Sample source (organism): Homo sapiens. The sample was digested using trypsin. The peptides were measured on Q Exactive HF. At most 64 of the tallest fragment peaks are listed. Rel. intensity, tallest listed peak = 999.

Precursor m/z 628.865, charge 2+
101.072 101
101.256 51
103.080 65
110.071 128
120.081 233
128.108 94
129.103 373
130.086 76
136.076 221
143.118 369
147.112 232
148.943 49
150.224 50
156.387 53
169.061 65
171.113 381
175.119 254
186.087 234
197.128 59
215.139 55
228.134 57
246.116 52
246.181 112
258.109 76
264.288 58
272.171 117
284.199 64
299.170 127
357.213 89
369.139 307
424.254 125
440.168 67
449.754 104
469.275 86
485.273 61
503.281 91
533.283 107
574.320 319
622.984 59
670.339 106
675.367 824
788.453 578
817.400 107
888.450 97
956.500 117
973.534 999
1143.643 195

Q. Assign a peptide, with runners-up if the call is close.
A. LGIGQLTAQEVK 0.99

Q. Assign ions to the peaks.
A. 973.534 (y9), 675.367 (y6), 788.453 (y7), 171.113 (b2), 129.103 (y1-H2O), 143.118 (a2), 574.320 (y5), 186.087 (int(GQ)), 147.112 (y1), 1143.643 (y11), 299.170 (int(IGQ)), 956.500 (y9-NH3), 246.181 (y2), 449.754 (y8-H2O^2), 101.072 (imm Q), 503.281 (y4), 357.213 (y3-H2O), 469.275 (b5), 130.086 (y1-NH3), 258.109 (int(QE)), 284.199 (b3), 485.273 (y4-H2O), 197.128 (int(LT-H2O)), 228.134 (int(GIG)), 215.139 (int(LT))

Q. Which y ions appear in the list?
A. y1, y2, y4, y5, y6, y7, y9 and y11.